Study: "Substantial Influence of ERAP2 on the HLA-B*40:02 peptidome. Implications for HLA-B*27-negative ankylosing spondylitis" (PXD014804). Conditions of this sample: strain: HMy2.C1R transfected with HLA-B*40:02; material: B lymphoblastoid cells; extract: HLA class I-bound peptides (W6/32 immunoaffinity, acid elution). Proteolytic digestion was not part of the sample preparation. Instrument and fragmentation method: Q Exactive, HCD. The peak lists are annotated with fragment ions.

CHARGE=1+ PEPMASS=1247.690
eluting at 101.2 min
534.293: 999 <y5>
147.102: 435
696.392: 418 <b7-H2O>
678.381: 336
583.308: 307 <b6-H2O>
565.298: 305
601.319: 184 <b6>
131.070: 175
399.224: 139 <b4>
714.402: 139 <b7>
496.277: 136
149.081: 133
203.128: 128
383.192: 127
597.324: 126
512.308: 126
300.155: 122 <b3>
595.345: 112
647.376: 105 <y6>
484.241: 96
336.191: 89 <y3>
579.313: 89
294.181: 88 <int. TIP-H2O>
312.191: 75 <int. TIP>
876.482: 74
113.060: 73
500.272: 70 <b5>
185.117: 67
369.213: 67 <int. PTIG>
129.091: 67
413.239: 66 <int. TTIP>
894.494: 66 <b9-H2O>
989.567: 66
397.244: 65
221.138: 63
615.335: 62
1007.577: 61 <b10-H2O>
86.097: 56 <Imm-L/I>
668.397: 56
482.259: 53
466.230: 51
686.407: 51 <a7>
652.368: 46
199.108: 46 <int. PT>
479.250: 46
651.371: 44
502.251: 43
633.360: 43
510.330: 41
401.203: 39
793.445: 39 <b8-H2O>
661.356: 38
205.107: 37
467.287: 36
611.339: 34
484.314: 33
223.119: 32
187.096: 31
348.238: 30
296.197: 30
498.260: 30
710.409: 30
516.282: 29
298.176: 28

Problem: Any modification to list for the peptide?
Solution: No, none to report.

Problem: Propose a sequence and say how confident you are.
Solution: GEIVTTIPTIGF [0.99]

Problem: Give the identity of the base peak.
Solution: It is y5 at m/z 534.293: the last 5 residues (PTIGF), charge 1+.

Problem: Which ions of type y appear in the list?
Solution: y3, y5 and y6.

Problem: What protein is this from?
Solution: ADP-ribosylation factor 1 (ARF1, P84077), residues 40 to 51; the same sequence is also encoded elsewhere (other genes: 3).